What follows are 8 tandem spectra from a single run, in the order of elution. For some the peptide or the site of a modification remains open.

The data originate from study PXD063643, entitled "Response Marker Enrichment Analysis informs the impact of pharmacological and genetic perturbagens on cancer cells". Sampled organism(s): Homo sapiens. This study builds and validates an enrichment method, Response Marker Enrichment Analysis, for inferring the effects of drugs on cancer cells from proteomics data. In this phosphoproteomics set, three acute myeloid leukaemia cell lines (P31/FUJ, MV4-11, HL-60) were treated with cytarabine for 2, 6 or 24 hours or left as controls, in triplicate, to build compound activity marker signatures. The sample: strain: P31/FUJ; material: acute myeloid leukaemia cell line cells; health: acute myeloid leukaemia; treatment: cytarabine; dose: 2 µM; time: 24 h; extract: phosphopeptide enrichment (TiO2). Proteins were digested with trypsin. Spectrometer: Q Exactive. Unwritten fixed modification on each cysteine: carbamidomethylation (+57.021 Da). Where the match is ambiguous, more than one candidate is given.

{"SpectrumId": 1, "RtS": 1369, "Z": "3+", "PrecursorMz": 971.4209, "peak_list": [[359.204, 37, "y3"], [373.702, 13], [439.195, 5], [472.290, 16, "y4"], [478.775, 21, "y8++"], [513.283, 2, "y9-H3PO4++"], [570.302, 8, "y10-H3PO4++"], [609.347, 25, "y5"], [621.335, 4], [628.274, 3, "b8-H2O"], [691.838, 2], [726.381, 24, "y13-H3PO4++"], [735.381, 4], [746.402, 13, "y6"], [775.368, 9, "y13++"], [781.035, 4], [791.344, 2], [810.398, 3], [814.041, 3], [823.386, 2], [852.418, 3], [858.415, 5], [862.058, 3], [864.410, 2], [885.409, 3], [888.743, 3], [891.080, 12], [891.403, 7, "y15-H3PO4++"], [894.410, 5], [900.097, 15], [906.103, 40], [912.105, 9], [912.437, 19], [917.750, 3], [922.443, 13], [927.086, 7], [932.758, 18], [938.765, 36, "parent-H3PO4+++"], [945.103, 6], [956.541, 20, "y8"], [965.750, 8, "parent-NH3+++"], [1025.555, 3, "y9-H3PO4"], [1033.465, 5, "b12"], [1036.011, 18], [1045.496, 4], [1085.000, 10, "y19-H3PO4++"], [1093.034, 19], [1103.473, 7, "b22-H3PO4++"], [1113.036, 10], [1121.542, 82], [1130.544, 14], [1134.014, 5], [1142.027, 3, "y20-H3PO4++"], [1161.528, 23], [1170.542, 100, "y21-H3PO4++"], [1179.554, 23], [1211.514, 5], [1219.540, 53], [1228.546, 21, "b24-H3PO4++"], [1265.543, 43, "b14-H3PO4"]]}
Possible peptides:
1. SGSGSVGNGSSRYS[+79.9663]PSQNS[+79.9663]PIHHIPSR	80%
2. other	20%

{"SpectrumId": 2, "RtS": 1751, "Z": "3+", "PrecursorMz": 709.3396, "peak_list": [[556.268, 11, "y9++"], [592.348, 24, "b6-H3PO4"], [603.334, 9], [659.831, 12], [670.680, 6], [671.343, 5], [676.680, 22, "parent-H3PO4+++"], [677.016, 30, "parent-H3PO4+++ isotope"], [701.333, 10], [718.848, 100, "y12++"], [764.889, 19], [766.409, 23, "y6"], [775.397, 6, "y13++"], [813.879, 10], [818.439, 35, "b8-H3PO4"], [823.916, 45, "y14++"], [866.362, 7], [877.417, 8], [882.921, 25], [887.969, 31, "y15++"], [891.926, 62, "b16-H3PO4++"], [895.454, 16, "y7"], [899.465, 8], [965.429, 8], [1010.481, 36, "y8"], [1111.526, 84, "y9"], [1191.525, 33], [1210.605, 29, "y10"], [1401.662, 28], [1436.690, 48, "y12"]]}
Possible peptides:
1. S[+79.9663]PSKPLPEVTDEYKNDVK	80%
2. SPS[+79.9663]KPLPEVTDEYKNDVK	15%

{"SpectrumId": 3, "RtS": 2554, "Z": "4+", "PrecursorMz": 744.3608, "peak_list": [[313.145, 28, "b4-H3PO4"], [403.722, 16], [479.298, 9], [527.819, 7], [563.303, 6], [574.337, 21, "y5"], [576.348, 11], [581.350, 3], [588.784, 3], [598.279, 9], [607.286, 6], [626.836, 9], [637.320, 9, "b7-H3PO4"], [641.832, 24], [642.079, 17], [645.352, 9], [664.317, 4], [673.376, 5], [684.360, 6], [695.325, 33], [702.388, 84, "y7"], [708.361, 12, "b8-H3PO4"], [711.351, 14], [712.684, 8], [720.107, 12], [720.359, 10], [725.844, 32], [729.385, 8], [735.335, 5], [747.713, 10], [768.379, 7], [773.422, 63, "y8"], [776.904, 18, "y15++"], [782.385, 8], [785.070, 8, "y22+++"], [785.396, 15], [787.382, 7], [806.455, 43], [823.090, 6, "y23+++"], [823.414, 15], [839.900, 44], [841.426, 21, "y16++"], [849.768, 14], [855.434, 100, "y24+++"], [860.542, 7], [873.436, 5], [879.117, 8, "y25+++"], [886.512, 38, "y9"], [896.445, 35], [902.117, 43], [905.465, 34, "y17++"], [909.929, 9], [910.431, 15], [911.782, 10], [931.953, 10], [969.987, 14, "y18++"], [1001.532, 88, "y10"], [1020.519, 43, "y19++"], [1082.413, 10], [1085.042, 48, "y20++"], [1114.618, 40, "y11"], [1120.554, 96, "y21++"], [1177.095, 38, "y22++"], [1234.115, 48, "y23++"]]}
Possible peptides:
1. TAS[+79.9663]APNLAETEKETAEHLDLAGASSRPK	80%
2. T[+79.9663]ASAPNLAETEKETAEHLDLAGASSRPK	20%

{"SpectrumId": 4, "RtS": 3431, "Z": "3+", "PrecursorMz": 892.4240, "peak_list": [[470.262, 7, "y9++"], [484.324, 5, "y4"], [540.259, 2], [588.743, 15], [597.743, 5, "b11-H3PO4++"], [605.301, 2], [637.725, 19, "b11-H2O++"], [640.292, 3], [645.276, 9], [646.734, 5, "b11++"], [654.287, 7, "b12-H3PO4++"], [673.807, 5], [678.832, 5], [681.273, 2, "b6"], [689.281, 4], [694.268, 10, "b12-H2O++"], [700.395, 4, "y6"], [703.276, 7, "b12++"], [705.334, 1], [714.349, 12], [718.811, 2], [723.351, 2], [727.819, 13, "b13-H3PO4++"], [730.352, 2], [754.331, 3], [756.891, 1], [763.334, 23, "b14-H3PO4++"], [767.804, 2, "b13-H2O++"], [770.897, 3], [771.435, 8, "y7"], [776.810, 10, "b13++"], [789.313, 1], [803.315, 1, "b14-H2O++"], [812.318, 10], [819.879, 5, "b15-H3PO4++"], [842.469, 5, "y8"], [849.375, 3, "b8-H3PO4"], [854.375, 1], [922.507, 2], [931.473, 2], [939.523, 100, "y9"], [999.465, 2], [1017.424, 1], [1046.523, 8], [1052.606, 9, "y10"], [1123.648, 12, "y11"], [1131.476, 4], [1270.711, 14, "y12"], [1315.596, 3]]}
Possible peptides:
1. RRGS[+79.9663]SGS[+79.9663]VDETLFALPAASEPVIR	30%
2. RRGSS[+79.9663]GS[+79.9663]VDETLFALPAASEPVIR	25%
3. RRGS[+79.9663]S[+79.9663]GSVDETLFALPAASEPVIR	15%
4. RRGS[+79.9663]SGSVDET[+79.9663]LFALPAASEPVIR	10%
5. other	20%

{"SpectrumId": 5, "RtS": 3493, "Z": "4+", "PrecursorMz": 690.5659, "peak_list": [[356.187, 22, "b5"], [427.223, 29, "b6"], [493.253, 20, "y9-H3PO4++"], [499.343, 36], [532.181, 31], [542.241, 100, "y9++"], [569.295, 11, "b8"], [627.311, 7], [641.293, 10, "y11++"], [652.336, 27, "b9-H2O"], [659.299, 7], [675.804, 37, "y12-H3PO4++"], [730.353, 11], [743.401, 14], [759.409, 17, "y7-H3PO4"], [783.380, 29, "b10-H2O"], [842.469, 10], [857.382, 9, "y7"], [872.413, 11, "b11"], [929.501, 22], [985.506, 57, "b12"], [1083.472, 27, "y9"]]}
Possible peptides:
1. AAAAAAAATMALAAPSS[+79.9663]PTPES[+79.9663]PTMLTK	40%
2. AAAAAAAATMALAAPSS[+79.9663]PTPESPTMLT[+79.9663]K	15%
3. AAAAAAAATMALAAPSS[+79.9663]PTPESPT[+79.9663]MLTK	10%
4. other	35%

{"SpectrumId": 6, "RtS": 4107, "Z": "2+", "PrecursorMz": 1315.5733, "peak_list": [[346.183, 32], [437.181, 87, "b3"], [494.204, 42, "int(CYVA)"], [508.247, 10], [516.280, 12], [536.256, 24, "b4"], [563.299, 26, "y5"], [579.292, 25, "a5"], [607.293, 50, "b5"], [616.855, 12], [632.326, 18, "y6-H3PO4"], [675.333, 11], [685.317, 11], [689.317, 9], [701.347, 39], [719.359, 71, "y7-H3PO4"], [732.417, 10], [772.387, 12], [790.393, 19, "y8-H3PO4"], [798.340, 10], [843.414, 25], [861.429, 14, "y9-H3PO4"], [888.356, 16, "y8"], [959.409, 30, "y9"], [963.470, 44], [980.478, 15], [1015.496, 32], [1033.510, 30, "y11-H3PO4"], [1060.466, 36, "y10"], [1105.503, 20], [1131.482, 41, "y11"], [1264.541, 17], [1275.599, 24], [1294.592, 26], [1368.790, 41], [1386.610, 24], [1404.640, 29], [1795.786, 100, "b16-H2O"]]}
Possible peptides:
1. LCYVALDFEQEMATAASS[+79.9663]SSLEK	70%
2. LCYVALDFEQEMATAASSSS[+79.9663]LEK	10%
3. LCYVALDFEQEMATAASSS[+79.9663]SLEK	5%
4. other	15%

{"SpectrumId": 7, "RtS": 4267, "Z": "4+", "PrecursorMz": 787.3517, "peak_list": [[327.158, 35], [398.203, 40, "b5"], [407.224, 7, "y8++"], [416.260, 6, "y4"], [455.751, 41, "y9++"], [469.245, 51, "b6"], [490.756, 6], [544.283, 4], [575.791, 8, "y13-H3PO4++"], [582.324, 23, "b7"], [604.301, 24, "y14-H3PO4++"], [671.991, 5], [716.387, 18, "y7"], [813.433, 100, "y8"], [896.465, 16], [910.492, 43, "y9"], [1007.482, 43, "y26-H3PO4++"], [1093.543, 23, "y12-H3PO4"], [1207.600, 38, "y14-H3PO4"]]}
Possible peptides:
1. [+42.0106]-AAAAAALSGAGT[+79.9663]PPAGGGAGGGGAGGGGS[+79.9663]PPGGWAVAR	75%
2. [+42.0106]-AAAAAALS[+79.9663]GAGTPPAGGGAGGGGAGGGGS[+79.9663]PPGGWAVAR	10%

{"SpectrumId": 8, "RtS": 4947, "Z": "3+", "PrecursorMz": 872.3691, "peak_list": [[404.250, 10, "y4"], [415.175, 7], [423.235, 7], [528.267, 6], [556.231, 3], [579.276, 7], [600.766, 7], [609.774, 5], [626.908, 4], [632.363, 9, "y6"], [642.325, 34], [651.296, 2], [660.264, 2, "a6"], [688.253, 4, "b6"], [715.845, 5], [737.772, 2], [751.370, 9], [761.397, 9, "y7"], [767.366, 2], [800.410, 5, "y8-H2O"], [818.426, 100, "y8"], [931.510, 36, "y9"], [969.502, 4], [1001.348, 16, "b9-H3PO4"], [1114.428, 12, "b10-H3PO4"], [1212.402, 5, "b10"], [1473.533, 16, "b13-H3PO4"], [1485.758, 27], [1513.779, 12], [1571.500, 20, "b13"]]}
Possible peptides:
1. AADEDWDS[+79.9663]ELEDDLLGEDLLSGK	90%
Chemical formula: C107H164N25O49P; Precursor error: +0.3 ppm; Bond coverage: 8 of 22